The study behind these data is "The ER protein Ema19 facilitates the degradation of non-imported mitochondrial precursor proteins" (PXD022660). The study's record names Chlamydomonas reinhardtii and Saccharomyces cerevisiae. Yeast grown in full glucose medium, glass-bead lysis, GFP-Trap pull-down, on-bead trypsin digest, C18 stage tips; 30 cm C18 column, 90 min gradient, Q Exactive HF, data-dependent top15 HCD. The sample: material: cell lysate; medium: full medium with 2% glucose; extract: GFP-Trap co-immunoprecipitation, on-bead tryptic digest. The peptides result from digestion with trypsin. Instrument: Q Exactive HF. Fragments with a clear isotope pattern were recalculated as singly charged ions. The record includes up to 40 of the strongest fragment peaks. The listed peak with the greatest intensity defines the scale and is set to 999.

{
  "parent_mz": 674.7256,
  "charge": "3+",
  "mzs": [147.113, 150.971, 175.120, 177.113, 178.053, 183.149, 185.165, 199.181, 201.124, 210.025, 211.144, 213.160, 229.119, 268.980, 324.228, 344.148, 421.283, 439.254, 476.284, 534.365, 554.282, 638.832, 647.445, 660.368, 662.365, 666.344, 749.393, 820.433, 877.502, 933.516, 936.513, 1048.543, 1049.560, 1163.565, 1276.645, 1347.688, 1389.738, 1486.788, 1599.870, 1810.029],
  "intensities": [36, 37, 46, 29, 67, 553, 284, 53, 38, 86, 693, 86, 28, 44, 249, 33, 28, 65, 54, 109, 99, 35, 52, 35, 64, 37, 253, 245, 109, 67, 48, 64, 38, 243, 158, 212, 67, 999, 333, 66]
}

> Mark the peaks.
147.113 is y1 +K | 476.284 is y4 +NSK | 662.365 is y5 +W | 749.393 is y6 +S | 820.433 is y7 +A | 933.516 is y8 +L | 1048.543 is y9 +D | 1163.565 is y10 +D | 1276.645 is y11 +I | 638.832 is y11++ | 1389.738 is y12 +L | 1486.788 is y13 +P | 1599.870 is y14 +L | 1810.029 is y16 +PI | 213.160 is b2 +VL | 185.165 is a2 | 183.149 is internal LP-CO | 201.124 is internal ID-CO | 211.144 is internal LP | 229.119 is internal ID | 324.228 is internal LPI | 344.148 is internal IDD | 421.283 is internal PILP | 439.254 is internal PLID | 534.365 is internal PILPL | 554.282 is internal PLIDD | 647.445 is internal PILPLI

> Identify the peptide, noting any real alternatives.
VLPILPLIDDLASWNSKK, probability 0.99

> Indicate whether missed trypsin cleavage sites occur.
Yes, 1; the enzyme did not cut after K17.

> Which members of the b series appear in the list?
b2.

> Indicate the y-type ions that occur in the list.
y1, y4, y5, y6, y7, y8, y9, y10, y11, y12, y13, y14 and y16.

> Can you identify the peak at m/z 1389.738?
The ion y12 gives the peak at m/z 1389.738; it corresponds to the last 12 residues (LIDDLASWNSKK), charge 1+.